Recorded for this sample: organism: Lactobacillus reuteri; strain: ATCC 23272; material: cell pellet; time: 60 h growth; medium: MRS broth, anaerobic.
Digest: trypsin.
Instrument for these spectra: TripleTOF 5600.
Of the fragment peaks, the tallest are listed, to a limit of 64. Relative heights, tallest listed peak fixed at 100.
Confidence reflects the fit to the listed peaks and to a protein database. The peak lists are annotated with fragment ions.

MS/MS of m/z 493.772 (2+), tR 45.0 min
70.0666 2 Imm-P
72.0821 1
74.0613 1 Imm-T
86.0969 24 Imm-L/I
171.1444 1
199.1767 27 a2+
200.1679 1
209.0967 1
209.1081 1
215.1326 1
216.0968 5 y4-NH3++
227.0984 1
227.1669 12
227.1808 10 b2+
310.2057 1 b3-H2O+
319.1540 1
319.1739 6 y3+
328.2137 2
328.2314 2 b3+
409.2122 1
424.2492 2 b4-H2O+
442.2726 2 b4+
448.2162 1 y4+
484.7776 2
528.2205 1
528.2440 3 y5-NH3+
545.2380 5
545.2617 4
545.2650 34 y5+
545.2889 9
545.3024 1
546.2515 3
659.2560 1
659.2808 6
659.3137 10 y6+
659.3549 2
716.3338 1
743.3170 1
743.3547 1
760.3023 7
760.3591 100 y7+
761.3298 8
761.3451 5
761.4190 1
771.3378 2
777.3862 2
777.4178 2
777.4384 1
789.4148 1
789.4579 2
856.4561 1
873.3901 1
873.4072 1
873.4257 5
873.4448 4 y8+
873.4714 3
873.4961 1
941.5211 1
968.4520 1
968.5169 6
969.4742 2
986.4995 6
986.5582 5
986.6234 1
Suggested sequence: IITNPEGSR - 99%
Mods: none
Chemical formula: C41H71N13O15
Calculated mass: 985.5193 Da
Order not shown by the fragments: G7-R9